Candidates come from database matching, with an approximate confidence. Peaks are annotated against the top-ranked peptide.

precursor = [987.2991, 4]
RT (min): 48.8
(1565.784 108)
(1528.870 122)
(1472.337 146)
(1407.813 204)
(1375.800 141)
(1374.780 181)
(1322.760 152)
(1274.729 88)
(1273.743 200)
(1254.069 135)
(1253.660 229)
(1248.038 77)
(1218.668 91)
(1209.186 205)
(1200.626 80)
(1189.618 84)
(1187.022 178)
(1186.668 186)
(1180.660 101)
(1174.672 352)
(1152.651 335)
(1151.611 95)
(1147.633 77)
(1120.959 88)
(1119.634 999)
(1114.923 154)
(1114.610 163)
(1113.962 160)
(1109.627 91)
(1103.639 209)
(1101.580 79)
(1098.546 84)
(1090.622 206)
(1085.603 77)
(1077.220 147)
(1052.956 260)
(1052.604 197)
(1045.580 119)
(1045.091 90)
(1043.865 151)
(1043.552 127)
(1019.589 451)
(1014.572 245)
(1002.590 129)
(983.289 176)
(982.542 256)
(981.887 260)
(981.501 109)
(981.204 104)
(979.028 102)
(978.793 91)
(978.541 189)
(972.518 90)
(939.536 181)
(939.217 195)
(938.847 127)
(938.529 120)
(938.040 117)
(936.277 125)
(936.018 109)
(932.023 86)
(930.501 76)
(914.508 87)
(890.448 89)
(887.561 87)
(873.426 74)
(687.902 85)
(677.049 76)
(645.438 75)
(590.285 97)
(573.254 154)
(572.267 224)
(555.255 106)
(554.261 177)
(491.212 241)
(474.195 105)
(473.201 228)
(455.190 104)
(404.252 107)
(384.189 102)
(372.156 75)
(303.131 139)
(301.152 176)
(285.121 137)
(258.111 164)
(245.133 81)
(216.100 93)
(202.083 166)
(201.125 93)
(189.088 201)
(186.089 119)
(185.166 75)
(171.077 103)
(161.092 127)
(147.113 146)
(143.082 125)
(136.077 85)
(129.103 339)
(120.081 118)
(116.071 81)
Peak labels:
ion	m/z
y1	147.113
y3	404.252
y5	645.438
y7	887.561
y8	1002.590
y9	1103.639
y10	1174.672
y11	1273.743
y12	1374.780
y12++	687.902
y17++	938.040
y19++	1045.091
y22++	1209.186
y24++	1322.760
y26++	1407.813
y27++	1472.337
y27+++	981.887
y28++	1528.870
y28+++	1019.589
y29+++	1052.604
y30+++	1090.622
y31+++	1119.634
y32+++	1152.651
b2	189.088
b5	491.212
b6	590.285
y1-H2O	129.103
y18-H2O++	978.541
b2-H2O	171.077
b3-H2O	258.111
b4-H2O	372.156
b5-H2O	473.201
b5-NH3	474.195
b6-H2O	572.267
b6-NH3	573.254
a2	161.092
internal TV	201.125
internal SN	202.083
internal NT	216.100
internal TSN-H2O	285.121
internal VSN	301.152
internal TSN	303.131
Best hit: STSNTVSNVIEGLNISLKDVGTTQLTVATDIEKIKEK [fairly high]
Modified residues: none | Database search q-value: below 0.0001 | Protein: Flagellar hook-associated protein 2 (DVU_0863, Q72DR6) | Taxon: Nitratidesulfovibrio vulgaris | Observed mass: 3945.167 Da | Residues whose order the peaks leave open: S1-T2, S3-T5, G12-L13, N14-I15, S16-K18, D19-V20, G21-L25, I31-E32, K33-I34, K35-E36

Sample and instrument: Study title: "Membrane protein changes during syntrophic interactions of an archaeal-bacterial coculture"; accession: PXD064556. The study's record names Nitratidesulfovibrio vulgaris str. Hildenborough and Methanococcus maripaludis S2. Conditions of this sample: material: whole cells; medium: CCMA medium, anaerobic, 37 °C; time: stationary phase. Digestion: trypsin. Spectra were recorded on Orbitrap Exploris 480 using HCD fragmentation.